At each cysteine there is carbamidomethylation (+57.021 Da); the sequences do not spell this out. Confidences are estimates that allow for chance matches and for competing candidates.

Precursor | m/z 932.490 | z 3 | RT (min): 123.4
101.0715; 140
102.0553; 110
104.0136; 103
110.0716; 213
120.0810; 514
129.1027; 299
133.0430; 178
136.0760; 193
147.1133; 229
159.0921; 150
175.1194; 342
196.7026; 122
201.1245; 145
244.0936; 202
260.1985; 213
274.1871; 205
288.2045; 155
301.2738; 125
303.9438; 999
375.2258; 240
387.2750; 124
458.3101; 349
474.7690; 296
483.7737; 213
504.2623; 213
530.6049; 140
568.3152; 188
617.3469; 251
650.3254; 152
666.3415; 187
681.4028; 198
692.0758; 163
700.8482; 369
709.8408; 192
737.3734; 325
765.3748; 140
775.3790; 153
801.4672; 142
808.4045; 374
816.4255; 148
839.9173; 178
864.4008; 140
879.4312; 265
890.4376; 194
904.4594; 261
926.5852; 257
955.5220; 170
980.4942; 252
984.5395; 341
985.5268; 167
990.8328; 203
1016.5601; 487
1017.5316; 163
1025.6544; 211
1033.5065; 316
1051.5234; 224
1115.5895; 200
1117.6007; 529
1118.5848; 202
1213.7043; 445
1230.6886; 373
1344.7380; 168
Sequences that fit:
1. RGPTGVITTTMTDSFLTSQALLEDLK: 0.99
Modified residues: none
Elemental formula: C121H203N31O42S
Protein: NADPH:adrenodoxin oxidoreductase, mitochondrial (Fdxr, Q61578)
Location: 404-429
Organism: Mus musculus
Peak assignments: 147.1133 y1 | 260.1985 y2 | 375.2258 y3 | 504.2623 y4 | 617.3469 y5 | 801.4672 y7 | 1016.5601 y9 | 1117.6007 y10 | 1230.6886 y11 | 568.3152 b6 | 681.4028 b7 | 984.5395 b10 | 1115.5895 b11 | 666.3415 b13++ | 709.8408 b14++ | 839.9173 b16++ | 890.4376 b17++ | 1033.5065 b20++ | 129.1027 y1-H2O | 483.7737 b10-H2O++ | 700.8482 b14-H2O++ | 101.0715 imm(Q) | 102.0553 imm(E) | 120.0810 imm(F)

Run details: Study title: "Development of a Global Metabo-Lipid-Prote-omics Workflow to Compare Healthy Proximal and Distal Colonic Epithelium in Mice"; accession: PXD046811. Sampled organism(s): Mus musculus. Sample conditions: genotype: wild type; health: healthy. For digestion, trypsin was used. Recorded with HCD fragmentation (instrument: Q Exactive HF-X).